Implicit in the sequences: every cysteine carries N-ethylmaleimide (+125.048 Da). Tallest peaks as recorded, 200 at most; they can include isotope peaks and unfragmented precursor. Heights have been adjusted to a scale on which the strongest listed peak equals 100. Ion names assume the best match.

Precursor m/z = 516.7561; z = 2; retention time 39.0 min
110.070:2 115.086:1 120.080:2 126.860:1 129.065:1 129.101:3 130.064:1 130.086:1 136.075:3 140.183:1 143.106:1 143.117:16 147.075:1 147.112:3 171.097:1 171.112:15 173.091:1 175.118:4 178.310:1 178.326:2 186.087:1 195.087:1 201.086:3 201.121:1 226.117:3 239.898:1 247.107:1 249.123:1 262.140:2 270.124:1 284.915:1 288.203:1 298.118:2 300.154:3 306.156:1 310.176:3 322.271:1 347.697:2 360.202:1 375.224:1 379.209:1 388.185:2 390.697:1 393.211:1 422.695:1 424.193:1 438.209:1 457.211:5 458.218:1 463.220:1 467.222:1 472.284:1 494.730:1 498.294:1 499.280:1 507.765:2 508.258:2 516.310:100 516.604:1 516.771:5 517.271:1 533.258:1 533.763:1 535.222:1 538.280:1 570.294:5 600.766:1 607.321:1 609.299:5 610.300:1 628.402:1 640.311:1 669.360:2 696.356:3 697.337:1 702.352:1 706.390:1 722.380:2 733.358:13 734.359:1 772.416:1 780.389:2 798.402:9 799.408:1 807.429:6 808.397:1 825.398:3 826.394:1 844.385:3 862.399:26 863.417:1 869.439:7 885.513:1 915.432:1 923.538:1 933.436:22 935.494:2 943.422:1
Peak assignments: 147.112 y1+ +K | 310.176 y2+ +Y | 457.211 y3+ +M[+15.9949] | 570.294 y4+ +L | 733.358 y5+ +Y | 862.399 y6+ +E | 933.436 y7+ +A | 467.222 y7++ | 171.112 b2+ +VA | 300.154 b3+ +E | 463.220 b4+ +Y | 129.101 y1-H2O+ | 130.086 y1-NH3+ | 393.211 y3-CH4SO+ | 669.360 y5-CH4SO+ | 798.402 y6-CH4SO+ | 844.385 y6-H2O+ | 422.695 y6-H2O++ | 869.439 y7-CH4SO+ | 915.432 y7-H2O+ | 143.117 a2+ | 173.091 internal-AE-CO | 201.086 internal-AE | 136.075 imm(Y) | 458.218 y3+ iso1 | 734.359 y5+ iso1 | 799.408 y6-CH4SO+ iso1
Possible identities:
  VAEYLM[+15.9949]YK, probability 99%
Modified residues: oxidation on M6; Chemical formula: C48H73N9O14S; Calculated mass: 1031.4998 Da; Mass error: -2.1 ppm; Bonds covered: 7 of 7; Neutral mass: 1031.498 Da

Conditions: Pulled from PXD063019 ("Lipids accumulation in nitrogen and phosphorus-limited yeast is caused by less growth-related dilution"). Species listed for the study: Yarrowia lipolytica and Rhodotorula toruloides. The digest was prepared with trypsin. The fragmentation method was HCD.